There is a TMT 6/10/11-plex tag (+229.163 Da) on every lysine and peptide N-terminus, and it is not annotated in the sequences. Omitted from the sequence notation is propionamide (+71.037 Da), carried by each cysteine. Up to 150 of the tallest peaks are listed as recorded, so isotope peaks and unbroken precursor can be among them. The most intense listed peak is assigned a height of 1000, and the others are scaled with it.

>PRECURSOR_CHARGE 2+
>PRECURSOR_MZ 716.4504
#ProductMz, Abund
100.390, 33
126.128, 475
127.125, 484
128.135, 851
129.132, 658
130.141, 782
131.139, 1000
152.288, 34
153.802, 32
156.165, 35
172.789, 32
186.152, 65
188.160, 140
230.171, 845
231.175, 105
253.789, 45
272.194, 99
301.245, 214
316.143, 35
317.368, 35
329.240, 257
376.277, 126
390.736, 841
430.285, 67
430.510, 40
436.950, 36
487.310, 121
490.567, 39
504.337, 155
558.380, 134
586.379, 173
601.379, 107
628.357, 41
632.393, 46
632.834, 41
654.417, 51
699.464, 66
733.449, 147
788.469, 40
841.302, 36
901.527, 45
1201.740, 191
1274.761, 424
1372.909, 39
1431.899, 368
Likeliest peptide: VTGVITQGAK
ID confidence: confident, 99%
Elemental formula: C58[13C]8H116N14[15N]2O18
Theoretical neutral mass: 1430.8863 Da
Precursor error: -0.0 ppm
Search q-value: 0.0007
Protein match: EGF-like repeat and discoidin I-like domain-containing protein 3 (Edil3, O35474)
Location: 226-235
Protein's organism: Mus musculus
Precursor neutral mass: 1430.886 Da
Order taken from the database: G8-A9
Matched peaks: reporter ion = 126.13 | reporter ion = 127.13 | reporter ion = 128.14 | reporter ion = 129.13 | reporter ion = 130.14 | reporter ion = 131.14 | cleaved tag = 230.17 | cleaved tag isotope = 231.18 | a1 = 301.25 | b1 = 329.24 | y1 = 376.28 | b2 = 430.29 | b3 = 487.31 | y3 = 504.34 | a4 = 558.38 | b4 = 586.38 | y4 = 632.39 | b5 = 699.46 | y5 = 733.45 | parent = 1431.90

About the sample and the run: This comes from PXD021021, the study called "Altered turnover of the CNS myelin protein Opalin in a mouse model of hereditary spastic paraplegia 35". The sample was prepared from Mus musculus. Myelin purified from brain by sucrose gradient; acetone precipitation, DTT reduction, acrylamide alkylation, trypsin digestion, TMTsixplex labelling, OFFGEL fractionation (12 fractions), StageTip desalting; Easy-nLC C18 60 min gradient, Orbitrap Velos HCD top10. For digestion, trypsin was used. The mass spectrometer used for acquisition was LTQ Orbitrap Velos. Fragment peaks have been charge-reduced to 1+ wherever their charge could be determined.